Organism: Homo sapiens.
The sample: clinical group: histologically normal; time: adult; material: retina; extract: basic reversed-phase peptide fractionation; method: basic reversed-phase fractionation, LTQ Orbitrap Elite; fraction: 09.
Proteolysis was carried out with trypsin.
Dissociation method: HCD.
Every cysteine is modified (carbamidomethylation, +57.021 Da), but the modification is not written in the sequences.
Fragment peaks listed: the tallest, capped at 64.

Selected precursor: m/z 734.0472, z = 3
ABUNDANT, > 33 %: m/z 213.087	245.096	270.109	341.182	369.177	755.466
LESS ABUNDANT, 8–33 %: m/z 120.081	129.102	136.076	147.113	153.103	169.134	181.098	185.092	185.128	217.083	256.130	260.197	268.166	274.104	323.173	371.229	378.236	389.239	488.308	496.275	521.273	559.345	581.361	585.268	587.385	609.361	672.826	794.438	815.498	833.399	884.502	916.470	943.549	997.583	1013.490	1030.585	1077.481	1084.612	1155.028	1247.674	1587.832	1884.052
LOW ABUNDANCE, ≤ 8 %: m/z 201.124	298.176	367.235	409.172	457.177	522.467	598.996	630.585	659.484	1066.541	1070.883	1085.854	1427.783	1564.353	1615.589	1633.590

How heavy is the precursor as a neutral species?
Multiplying (m/z − 1.00728) by 3 gives a neutral mass of 2199.120 Da.

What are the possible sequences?
PDGVPM[Oxidation]PDKYSLEPVAVELK
Estimated confidence: 0.99

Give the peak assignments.
mz,ion
341.182,a4
270.109,b3
755.466,y7
245.096,PM[Oxidation] internal
369.177,b4
213.087,b2
129.102,y1-H2O
260.197,y2
147.113,y1
559.345,y5
794.438,y14^2
185.092,a2
916.470,y16^2
389.239,y3
136.076,Y immonium
268.166,PVA internal
496.275,PVAVE internal
371.229,y3-H2O
997.583,y9
609.361,PVAVEL internal
585.268,PM[Oxidation]PDK internal
488.308,y4
884.502,y8
378.236,y7^2
201.124,SL internal
367.235,PVAV internal
457.177,PM[Oxidation]PD internal

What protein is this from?
Phosphoglycerate kinase 1 (PGK1, P00558), residues 67 to 86.

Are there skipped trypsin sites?
1 missed: after K9.

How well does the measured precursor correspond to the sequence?
The expected m/z is 734.0451, making the error +2.9 ppm.